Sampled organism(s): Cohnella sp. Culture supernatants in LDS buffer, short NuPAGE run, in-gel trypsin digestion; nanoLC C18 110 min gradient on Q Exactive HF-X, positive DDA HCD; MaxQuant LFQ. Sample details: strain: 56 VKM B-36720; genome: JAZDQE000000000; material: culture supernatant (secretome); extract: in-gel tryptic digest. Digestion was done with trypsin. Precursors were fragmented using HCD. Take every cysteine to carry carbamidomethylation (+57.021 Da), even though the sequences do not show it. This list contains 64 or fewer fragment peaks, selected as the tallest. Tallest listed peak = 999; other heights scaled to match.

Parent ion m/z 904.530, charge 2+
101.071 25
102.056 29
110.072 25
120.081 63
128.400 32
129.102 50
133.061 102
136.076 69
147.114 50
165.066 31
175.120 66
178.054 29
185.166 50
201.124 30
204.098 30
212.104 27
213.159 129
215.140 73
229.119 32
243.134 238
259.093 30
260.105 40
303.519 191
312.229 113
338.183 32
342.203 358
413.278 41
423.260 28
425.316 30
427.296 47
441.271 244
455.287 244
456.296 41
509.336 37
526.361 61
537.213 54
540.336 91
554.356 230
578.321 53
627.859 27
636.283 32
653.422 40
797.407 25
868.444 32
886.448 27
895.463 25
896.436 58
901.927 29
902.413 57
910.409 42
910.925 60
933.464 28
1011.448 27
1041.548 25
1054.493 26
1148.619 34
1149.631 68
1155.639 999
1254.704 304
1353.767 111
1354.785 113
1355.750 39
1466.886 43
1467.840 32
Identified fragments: y_1 at 175.120 | y_10 at 1155.639 | y_10++ at 578.321 | y_11 at 1254.704 | y_11++ at 627.859 | y_12 at 1353.767 | b_2 at 243.134 | b_3 at 342.203 | b_4 at 455.287 | b_5 at 554.356 | b_6 at 653.422 | y_9-NH3 at 1041.548 | a_2 at 215.140 | a_4 at 427.296 | a_5 at 526.361 | int. VL-CO at 185.166 | int. VL at 213.159 | int. EE at 259.093 | int. VLV at 312.229 | immonium E at 102.056
Ranking:
1. VE(me)VLVVPTNEELLIAR (40%)